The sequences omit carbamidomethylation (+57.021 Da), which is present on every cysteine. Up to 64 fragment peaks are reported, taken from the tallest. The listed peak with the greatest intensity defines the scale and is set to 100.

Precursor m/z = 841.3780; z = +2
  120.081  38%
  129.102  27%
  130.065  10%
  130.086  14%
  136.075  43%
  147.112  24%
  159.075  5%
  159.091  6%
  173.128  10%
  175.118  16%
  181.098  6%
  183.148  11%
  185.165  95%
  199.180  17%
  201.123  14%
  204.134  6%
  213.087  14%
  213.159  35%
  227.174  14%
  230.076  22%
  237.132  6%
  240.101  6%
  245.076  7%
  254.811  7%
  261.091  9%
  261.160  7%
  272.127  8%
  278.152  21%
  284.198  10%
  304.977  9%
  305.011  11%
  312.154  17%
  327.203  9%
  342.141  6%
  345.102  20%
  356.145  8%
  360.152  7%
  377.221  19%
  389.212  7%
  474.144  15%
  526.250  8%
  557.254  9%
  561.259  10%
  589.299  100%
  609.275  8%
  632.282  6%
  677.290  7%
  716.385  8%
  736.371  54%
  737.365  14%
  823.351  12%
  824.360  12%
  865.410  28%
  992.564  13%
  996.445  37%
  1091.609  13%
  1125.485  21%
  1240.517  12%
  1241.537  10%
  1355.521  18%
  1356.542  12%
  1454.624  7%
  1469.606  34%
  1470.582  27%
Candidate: unknown

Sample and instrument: The proteins had been digested by trypsin. Mass spectrometer Q Exactive HF-X, fragmentation HCD.